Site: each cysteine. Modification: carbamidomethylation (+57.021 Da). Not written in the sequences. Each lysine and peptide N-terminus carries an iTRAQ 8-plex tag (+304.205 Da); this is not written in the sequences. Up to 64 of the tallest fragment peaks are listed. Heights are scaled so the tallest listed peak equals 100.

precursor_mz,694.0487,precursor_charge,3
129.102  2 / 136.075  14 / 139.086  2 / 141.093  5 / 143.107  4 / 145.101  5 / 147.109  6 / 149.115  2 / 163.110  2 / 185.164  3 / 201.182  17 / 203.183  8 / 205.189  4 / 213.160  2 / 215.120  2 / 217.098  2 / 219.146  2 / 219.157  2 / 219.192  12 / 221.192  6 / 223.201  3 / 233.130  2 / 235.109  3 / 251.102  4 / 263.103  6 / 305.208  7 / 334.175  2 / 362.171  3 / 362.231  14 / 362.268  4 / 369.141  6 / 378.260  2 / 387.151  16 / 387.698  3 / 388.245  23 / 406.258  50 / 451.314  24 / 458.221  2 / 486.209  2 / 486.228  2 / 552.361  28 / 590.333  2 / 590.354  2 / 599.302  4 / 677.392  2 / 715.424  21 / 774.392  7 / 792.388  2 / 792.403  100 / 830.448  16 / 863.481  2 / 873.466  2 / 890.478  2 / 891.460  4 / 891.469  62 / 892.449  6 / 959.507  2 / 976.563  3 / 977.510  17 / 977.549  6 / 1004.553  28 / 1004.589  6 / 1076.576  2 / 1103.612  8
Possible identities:
1. TPSSDVLVFDYTK, probability 99%
Elemental formula: C81[13C]14H150N20[15N]2O29; Mass error: -5.1 ppm; Explained intensity: 69%; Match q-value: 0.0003; Precursor neutral mass: 2079.124 Da; Residues the ladder does not order: P2-S3, S4-D5
Explained peaks: 451.31 y1 | 552.36 y2 | 715.42 y3 | 830.45 y4 | 977.51 y5 | 1076.58 y6 | 406.26 b1 | 590.35 b3 | 792.40 b5 | 891.47 b6 | 1004.55 b7 | 1103.61 b8 | 959.51 y5-H2O | 774.39 b5-H2O | 873.47 b6-H2O | 378.26 a1 | 185.16 internal VL-CO | 213.16 internal VL | 263.10 internal FD | 362.17 internal VFD | 387.15 internal PSSD | 599.30 internal PSSDVL | 136.08 immonium Y | 305.21 intact tag

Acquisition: Species: Mus musculus. Experimental condition: material: cultured fibroblast cells; time: 24 h treatment; medium: DMEM with 10% fetal bovine serum; mixed in run: normal NIH-3T3 and Ras-transformed NIH-3T3 cells treated with vehicle (DMSO), geldanamycin, PU-H71 or pochoxime A. Proteins were proteolysed with trypsin. These spectra were measured on TripleTOF 5600.